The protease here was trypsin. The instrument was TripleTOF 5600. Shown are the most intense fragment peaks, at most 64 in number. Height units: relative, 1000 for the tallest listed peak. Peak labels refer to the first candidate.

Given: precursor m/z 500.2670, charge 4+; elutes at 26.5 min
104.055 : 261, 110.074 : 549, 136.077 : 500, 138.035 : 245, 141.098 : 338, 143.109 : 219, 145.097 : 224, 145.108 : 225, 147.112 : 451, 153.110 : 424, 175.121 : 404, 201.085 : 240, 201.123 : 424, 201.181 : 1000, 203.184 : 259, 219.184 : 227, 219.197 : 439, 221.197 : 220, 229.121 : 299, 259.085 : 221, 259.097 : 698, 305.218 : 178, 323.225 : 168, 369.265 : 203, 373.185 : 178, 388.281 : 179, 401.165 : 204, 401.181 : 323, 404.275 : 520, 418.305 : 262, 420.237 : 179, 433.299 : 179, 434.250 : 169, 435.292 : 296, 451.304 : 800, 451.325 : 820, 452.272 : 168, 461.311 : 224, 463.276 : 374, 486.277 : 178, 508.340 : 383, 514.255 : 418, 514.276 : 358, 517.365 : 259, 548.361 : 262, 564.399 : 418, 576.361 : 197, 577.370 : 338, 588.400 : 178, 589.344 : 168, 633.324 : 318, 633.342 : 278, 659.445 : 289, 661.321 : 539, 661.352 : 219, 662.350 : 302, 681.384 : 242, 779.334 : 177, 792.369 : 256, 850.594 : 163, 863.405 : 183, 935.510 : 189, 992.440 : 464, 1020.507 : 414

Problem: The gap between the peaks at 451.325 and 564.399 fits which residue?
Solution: Gap of 113.074 observed, consistent with residue mass 113.084 for leucine or isoleucine (L/I).

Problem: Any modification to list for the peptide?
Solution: Yes, report an iTRAQ 8-plex tag on K14.

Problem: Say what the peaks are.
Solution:
ion	m/z
Imm-M	104.055
b3^2	201.085
a3	373.185
b3	401.181
y1-18	433.299
y1	451.325
b4	514.255
y2	564.399
a5	633.324
b5	661.321
b6	792.369
b7	863.405
b8	992.440

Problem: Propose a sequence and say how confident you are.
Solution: RDELFMAEVNTQLK[+304.2054] [0.99]

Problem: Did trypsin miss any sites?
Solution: After R1; 1 in total.

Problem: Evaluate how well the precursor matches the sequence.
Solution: The computed m/z is 500.2712; the error is therefore -8.5 ppm.

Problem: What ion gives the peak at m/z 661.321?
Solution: m/z 661.321 = b5; the first 5 residues (RDELF), charge 1+.